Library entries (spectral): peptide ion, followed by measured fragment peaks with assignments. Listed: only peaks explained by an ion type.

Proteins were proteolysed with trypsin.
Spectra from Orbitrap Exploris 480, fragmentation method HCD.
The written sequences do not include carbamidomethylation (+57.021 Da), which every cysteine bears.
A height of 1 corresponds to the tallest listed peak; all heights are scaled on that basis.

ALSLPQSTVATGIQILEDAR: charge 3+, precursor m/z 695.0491
[
101.0709 <0.199> imm. Q
102.0551 <0.083> imm. E
143.1179 <0.152> internal-VA-28
157.1333 <0.429> a2
171.1129 <0.128> internal-VA
173.1291 <0.087> internal-LS-28
175.1190 <0.245> y1
183.1131 <0.128> internal-LS-18
185.1284 <0.364> b2
199.1801 <0.110> internal-IL-28
201.1231 <0.411> internal-LS
226.1185 <0.244> internal-PQ
227.1764 <0.085> internal-IL
242.1503 <0.122> internal-IQ
246.1555 <0.512> y2
254.1495 <0.382> b3-18
272.1598 <0.463> b3
313.1531 <0.124> internal-PQS
357.2524 <0.081> a4
361.1848 <0.201> y3
367.2335 <0.232> b4-18
385.2463 <0.110> b4
413.7300 <0.103> y7-18^2
490.2239 <0.410> y4
603.3093 <1.000> y5
716.3925 <0.757> y6
827.4308 <0.171> y7-17
841.4528 <0.093> y16-17^2
844.4501 <0.916> y7
897.5053 <0.083> b9
957.5462 <0.110> y8
1014.5526 <0.244> y9
1108.6156 <0.126> b12-18
1115.6115 <0.151> y10
1126.6228 <0.132> b12
1186.6471 <0.201> y11
1473.8016 <0.075> y14
]
Conf.: 99%